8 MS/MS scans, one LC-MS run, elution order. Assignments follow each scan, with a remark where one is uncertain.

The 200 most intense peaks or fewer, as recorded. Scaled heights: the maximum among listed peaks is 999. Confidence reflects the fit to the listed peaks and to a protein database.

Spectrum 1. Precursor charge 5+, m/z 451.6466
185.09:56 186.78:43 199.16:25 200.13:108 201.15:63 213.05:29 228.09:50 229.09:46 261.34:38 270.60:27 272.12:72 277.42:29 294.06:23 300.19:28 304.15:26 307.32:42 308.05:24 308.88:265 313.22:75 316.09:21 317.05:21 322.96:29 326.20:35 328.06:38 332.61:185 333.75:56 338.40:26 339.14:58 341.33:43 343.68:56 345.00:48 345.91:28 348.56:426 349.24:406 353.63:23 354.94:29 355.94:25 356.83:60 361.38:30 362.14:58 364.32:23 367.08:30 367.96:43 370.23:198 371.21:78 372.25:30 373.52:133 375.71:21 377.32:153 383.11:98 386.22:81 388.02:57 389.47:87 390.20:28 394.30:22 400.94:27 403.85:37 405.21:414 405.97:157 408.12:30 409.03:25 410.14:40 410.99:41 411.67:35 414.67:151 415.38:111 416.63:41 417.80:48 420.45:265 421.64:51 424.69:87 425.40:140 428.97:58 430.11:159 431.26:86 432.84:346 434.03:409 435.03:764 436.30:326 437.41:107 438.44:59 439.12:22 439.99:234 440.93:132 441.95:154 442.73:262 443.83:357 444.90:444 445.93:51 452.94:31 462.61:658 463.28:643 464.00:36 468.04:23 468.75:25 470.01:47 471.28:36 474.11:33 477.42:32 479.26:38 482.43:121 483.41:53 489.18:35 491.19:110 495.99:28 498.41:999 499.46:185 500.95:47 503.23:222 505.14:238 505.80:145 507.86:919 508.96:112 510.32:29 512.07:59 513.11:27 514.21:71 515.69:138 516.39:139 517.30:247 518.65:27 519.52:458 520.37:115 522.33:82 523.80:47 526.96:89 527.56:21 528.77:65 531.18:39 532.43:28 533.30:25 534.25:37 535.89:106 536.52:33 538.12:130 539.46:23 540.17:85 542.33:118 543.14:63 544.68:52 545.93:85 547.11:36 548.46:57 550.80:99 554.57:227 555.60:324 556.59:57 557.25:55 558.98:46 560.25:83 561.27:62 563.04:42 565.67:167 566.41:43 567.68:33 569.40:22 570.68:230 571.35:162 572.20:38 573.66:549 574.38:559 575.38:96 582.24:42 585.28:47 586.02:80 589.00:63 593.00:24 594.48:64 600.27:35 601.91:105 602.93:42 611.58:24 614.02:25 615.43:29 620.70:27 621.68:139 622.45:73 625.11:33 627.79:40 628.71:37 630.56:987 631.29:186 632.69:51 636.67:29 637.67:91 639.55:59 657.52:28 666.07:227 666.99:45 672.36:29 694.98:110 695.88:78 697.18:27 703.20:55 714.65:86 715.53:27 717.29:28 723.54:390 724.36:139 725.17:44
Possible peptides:
1. [Carbamidomethyl]-NLLNRHEVILADIASHEPR	weak, 40%
2. NLLNRH[Carbamidomethyl]EVILADIASHEPR	very weak, 25%
3. NLLNRHE[Carbamidomethyl]VILADIASHEPR	very weak, 5%
Annotated peaks (top candidate): {"370.23": "a3 or y10+++", "498.41": "y9++", "630.56": "b10++", "666.07": "b11++", "723.54": "b12++"}

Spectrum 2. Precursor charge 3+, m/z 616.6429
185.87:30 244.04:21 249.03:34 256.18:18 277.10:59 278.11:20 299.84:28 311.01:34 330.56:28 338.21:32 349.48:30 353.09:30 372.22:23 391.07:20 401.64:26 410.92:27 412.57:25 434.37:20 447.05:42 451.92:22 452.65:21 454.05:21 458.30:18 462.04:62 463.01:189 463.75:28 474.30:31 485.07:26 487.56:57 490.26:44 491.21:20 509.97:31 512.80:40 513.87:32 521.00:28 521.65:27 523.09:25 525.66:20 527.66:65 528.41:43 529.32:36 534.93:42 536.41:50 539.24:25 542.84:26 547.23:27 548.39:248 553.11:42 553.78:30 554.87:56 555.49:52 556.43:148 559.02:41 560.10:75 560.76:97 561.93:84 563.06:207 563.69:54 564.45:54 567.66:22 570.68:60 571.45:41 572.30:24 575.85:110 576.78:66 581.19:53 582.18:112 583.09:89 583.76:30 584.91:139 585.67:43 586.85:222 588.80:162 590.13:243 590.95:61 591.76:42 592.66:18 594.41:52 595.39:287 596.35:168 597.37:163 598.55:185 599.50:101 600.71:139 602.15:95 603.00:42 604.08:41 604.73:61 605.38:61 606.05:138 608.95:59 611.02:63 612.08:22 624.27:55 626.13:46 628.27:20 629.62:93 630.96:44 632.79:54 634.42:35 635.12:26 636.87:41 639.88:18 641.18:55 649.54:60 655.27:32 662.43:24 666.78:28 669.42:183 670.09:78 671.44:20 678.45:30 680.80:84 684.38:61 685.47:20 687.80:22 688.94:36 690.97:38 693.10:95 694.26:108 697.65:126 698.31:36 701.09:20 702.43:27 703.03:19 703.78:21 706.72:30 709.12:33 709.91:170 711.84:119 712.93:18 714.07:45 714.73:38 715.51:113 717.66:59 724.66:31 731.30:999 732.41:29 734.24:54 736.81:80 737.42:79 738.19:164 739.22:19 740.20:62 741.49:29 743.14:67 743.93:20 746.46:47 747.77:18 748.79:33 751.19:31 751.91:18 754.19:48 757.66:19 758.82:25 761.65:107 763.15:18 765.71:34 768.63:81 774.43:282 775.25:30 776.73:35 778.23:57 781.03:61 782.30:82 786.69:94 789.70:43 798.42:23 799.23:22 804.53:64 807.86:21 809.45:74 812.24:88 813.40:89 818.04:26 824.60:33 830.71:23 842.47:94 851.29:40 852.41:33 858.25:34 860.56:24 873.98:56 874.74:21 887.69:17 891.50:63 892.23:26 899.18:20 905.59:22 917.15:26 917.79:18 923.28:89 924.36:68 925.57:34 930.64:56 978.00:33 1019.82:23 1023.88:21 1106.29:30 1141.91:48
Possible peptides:
1. HEAFLVDLN[Deamidated]AFENSIK	weak, 45%
2. HEAFLVDLNAFEN[Deamidated]SIK	very weak, 35%
Annotated peaks (top candidate): {"556.43": "b10++", "598.55": "b5", "697.65": "b6"}

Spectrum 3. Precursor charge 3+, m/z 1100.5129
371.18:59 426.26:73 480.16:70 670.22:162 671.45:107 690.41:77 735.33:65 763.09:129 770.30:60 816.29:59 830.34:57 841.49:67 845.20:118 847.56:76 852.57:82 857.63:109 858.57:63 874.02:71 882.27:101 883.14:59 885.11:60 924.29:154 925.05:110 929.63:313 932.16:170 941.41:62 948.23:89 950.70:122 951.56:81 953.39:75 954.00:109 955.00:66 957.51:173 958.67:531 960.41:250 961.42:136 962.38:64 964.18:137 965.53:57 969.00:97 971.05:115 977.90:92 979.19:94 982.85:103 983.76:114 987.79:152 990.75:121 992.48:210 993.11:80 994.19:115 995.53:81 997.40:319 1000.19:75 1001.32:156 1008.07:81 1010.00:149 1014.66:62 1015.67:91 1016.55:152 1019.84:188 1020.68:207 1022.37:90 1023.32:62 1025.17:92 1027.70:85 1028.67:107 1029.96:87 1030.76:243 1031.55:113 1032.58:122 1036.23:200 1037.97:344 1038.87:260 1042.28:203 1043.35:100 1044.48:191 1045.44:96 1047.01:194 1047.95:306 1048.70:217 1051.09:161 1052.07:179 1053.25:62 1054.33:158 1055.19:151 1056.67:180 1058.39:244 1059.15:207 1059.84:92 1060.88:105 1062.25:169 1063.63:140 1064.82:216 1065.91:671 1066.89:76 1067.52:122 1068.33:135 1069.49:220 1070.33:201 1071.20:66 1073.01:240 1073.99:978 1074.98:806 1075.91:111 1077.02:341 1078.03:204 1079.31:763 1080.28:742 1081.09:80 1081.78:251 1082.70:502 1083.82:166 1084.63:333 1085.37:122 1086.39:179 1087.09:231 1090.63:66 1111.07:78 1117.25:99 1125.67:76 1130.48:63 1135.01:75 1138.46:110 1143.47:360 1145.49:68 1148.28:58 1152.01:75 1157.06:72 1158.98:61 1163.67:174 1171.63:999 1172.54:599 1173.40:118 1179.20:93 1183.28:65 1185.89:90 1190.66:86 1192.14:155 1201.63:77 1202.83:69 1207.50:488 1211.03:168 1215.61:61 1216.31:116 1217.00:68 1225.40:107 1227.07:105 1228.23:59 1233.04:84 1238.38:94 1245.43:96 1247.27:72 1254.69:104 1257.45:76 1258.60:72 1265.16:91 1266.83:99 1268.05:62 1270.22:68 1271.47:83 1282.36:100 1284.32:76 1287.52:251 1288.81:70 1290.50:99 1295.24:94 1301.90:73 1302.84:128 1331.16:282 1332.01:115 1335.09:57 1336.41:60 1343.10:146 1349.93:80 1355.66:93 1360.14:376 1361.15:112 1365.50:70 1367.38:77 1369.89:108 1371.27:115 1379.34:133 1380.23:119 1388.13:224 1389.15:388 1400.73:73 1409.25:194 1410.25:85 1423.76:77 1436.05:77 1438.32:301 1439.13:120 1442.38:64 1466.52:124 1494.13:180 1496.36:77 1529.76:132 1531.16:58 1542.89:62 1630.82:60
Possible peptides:
1. ALGALVDSC[Carbamidomethyl]APGLC[Carbamidomethyl]PD[Carbamidomethyl]WDSWDASKPVNNAR	very weak, 10%
2. ALGALVDSC[Carbamidomethyl]APGLC[Carbamidomethyl]PDWD[Carbamidomethyl]SWDASKPVNNAR	very weak, 10%
3. ALGALVDSC[Carbamidomethyl]APGLC[Carbamidomethyl]PDWDSWD[Carbamidomethyl]ASKPVNNAR	very weak, 10%
Annotated peaks (top candidate): {"426.26": "b5", "670.22": "y6", "1037.97": "y17++", "1077.02": "y29+++", "1171.63": "y20++", "1388.13": "y24++", "1494.13": "y26++", "1529.76": "y27++"}

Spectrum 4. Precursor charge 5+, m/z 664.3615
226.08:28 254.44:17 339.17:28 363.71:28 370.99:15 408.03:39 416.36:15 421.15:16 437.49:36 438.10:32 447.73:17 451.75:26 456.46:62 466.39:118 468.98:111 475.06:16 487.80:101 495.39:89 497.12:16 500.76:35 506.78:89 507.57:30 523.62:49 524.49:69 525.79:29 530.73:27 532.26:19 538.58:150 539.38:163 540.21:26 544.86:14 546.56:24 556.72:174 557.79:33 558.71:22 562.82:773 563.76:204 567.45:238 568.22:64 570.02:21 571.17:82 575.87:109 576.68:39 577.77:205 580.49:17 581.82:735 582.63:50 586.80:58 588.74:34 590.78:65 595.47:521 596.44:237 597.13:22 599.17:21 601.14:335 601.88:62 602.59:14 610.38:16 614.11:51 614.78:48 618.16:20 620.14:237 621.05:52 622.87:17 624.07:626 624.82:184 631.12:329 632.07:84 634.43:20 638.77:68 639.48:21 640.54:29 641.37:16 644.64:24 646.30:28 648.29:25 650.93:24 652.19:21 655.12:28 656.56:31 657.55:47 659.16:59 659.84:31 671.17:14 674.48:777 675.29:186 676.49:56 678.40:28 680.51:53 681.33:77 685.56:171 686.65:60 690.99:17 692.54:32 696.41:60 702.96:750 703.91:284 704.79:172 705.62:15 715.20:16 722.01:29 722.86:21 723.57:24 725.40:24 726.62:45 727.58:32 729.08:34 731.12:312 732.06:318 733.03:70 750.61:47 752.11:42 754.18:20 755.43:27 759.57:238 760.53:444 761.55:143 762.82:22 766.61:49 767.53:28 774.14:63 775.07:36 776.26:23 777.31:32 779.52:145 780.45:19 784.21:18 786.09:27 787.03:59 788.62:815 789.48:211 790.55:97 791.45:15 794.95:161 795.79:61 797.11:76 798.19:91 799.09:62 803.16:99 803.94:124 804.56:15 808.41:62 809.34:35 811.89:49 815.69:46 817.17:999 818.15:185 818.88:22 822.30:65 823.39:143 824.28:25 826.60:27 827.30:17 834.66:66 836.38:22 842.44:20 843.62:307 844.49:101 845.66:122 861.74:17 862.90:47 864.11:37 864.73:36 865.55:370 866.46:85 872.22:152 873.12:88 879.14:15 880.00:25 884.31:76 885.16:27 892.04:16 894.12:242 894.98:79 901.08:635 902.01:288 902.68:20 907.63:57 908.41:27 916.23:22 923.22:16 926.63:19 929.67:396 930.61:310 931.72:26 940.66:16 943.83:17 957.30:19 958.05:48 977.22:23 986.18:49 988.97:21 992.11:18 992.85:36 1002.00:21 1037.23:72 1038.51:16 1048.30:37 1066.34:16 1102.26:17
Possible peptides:
1. [Carbamidomethyl]-KVADALANAAGHLDDLPGALSALSDLHAHKLR	weak, 60%
Annotated peaks: {"495.39": "y8++", "562.82": "y16+++", "595.47": "y10++", "620.14": "b19+++", "631.12": "y11++", "674.48": "y12++", "702.96": "b14++", "731.12": "y13++", "760.53": "b15++ or y21+++", "779.52": "y22+++", "794.95": "y15++", "817.17": "b16++", "823.39": "b8-NH3", "824.28": "b8-NH3 iso1", "843.62": "y16++", "865.55": "b17++", "894.12": "b18++", "929.67": "b19++"}

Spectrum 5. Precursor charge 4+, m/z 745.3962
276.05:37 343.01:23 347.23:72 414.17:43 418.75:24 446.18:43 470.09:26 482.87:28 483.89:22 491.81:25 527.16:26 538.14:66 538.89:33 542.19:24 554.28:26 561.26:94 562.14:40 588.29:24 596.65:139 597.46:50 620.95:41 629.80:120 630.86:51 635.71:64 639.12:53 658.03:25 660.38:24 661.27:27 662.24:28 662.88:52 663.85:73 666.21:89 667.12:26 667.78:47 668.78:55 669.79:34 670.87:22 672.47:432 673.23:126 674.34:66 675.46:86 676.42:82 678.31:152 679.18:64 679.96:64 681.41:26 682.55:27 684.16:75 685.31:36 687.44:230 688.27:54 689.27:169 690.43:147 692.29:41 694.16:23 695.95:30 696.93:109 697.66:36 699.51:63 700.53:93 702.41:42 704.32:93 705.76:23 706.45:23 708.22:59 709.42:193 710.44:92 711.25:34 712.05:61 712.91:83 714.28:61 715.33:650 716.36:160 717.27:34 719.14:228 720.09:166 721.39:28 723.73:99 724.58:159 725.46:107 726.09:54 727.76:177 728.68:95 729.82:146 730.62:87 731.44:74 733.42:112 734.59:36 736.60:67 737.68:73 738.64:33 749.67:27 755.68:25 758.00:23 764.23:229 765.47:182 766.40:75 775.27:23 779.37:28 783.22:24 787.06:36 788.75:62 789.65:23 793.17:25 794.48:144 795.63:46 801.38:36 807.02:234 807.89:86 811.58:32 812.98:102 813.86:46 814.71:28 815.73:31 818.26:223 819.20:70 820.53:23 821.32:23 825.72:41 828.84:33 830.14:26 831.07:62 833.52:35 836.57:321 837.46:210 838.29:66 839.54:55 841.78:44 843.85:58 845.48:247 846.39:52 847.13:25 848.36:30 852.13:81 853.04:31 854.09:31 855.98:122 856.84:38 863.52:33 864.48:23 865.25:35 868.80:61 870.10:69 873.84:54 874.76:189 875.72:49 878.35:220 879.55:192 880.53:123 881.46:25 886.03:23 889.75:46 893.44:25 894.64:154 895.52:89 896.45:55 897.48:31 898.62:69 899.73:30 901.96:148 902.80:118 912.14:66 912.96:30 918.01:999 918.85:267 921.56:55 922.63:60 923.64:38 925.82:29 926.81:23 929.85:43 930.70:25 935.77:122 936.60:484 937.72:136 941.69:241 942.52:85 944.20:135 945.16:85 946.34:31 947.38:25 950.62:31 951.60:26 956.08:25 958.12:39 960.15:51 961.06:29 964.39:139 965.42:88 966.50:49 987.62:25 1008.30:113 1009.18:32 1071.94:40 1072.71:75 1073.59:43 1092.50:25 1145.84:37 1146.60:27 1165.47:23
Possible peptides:
1. [Carbamidomethyl]-VHTAFERELHLLGVQVQQFQDVATR	weak, 50%
2. VH[Carbamidomethyl]TAFERELHLLGVQVQQFQDVATR	very weak, 10%
3. VHTAFERELH[Carbamidomethyl]LLGVQVQQFQDVATR	very weak, 10%
Annotated peaks (top candidate): {"347.23": "y3", "561.26": "y5", "562.14": "y5 iso1", "672.47": "b17+++", "689.27": "y6", "715.33": "b18+++", "836.57": "y7", "837.46": "y7 iso1", "894.64": "b15++", "944.20": "b16++", "964.39": "y8", "965.42": "y8 iso1", "1008.30": "b17++", "1092.50": "y9"}

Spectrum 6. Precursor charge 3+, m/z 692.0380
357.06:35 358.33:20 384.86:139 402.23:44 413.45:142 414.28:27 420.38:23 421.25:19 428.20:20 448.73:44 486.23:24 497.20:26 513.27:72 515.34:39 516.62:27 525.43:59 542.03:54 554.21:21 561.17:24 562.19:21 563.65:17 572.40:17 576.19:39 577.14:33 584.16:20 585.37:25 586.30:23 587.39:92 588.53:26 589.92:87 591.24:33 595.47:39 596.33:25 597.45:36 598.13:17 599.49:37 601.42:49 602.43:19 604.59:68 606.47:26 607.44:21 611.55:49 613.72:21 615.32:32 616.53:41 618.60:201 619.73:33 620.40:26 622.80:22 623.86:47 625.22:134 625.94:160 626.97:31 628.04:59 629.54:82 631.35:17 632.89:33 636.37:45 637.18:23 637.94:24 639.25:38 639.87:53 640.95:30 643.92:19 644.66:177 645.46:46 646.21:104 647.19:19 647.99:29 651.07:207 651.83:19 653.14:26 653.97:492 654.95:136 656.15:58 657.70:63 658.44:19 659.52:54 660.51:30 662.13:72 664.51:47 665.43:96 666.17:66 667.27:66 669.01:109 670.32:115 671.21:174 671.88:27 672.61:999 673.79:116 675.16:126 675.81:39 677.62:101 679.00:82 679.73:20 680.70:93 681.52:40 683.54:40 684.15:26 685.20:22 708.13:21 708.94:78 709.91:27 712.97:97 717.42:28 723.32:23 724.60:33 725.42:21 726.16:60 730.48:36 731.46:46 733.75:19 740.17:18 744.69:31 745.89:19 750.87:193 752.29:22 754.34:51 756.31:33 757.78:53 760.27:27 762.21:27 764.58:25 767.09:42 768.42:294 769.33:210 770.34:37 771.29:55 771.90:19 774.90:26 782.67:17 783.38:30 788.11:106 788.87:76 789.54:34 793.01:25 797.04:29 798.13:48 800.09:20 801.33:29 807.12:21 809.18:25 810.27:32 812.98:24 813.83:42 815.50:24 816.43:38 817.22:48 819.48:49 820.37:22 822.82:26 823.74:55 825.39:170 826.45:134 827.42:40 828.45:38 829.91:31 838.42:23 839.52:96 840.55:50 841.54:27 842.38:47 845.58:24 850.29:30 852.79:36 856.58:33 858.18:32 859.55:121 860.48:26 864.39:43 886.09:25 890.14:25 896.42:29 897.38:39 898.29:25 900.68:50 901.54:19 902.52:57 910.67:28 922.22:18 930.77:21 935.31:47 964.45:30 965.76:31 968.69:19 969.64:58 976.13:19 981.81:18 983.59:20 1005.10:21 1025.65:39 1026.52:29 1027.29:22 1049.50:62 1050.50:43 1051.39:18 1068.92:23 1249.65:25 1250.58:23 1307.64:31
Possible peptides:
1. [Carbamidomethyl]-KEDLVFIFWAPENAPLK	weak, 60%
2. KED[Carbamidomethyl]LVFIFWAPENAPLK	very weak, 5%
Annotated peaks (top candidate): {"384.86": "y7++", "618.60": "b9++", "625.22": "b5-NH3", "653.97": "b10++", "671.21": "y6", "768.42": "y7", "839.52": "y8", "840.55": "y8 iso1", "859.55": "b14++", "902.52": "b7"}

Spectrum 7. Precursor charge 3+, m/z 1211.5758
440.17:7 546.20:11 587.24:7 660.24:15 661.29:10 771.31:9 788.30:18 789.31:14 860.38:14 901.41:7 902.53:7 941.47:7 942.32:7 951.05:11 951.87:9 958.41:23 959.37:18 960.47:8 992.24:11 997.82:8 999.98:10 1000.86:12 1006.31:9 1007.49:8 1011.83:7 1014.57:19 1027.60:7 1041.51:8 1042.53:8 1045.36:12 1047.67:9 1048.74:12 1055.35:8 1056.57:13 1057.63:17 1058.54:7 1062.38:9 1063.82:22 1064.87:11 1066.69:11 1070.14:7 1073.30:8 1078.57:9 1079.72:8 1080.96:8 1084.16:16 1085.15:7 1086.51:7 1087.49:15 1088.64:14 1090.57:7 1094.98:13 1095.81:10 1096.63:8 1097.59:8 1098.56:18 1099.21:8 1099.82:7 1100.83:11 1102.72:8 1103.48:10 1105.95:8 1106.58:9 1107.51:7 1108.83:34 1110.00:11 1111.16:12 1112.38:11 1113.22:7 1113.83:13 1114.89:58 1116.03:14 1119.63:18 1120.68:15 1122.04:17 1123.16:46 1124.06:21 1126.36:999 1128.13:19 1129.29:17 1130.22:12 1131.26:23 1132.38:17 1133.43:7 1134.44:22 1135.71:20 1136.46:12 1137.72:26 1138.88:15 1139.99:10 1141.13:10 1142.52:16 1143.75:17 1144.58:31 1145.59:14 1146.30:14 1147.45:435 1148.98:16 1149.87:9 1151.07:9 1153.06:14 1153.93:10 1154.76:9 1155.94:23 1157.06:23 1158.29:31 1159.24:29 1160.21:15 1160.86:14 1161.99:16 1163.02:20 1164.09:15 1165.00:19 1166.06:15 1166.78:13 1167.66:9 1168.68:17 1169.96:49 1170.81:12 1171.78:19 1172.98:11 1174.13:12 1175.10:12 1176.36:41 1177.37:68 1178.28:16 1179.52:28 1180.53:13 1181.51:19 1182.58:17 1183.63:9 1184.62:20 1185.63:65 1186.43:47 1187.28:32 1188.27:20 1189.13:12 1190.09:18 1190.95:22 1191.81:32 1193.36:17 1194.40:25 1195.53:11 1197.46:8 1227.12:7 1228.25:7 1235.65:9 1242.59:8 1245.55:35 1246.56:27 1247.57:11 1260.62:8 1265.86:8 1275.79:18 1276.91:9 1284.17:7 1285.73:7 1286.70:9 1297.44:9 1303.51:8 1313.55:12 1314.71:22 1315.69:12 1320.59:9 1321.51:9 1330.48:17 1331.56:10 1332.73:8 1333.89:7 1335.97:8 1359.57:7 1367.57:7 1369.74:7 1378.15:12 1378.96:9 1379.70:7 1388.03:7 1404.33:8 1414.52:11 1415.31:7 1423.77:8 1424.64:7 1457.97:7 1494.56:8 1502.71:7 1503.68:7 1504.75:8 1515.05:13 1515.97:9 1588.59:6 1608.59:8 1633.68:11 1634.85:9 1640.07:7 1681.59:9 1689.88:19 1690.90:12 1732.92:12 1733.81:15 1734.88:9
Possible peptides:
1. [Carbamidomethyl]-VVTTFDSAQGTVGSLLVDEYYNEEGLQNGEGQR	moderate, 70%
Annotated peaks: {"958.41": "y9", "1147.45": "b11-NH3", "1157.06": "y20++", "1185.63": "y21++", "1245.55": "b12-H2O"}

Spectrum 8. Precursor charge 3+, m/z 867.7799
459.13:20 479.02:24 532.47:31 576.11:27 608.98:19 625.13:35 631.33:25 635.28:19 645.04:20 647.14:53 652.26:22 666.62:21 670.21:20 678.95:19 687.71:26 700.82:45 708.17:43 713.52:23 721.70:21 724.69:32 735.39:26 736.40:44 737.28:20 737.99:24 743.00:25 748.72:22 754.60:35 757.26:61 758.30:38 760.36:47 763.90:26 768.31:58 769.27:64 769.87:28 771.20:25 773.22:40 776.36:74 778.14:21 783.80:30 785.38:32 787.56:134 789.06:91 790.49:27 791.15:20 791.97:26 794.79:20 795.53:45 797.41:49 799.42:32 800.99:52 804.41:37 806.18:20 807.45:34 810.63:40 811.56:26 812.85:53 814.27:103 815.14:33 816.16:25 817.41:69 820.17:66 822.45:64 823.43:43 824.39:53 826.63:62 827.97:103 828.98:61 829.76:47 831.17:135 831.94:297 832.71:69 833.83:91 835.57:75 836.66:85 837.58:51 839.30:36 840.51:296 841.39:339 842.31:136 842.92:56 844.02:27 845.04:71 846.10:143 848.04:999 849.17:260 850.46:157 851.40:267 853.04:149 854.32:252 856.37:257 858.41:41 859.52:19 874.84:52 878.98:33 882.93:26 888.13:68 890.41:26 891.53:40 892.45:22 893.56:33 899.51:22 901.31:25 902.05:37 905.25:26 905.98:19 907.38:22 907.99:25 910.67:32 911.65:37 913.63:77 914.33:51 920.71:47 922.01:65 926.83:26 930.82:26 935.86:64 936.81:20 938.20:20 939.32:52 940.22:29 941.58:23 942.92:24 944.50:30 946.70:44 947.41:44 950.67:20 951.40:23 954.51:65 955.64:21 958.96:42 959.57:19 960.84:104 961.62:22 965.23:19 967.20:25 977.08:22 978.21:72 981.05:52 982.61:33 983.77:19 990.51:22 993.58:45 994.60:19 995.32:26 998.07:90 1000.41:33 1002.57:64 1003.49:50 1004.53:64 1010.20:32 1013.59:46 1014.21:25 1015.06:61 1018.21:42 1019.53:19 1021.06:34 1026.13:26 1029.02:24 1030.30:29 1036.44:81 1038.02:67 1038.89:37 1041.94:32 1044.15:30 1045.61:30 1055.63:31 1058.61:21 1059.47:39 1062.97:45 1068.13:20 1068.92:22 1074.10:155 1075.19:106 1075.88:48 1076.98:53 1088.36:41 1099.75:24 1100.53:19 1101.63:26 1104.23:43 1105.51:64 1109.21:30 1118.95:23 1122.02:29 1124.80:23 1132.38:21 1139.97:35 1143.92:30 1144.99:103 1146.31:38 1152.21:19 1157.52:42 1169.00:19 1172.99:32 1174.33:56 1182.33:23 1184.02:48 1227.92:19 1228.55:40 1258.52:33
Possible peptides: no confident match

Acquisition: Protein digestion was performed with trypsin. Peptide fragmentation: CID. Low-resolution MS/MS; allow 0.5 m/z on fragment masses.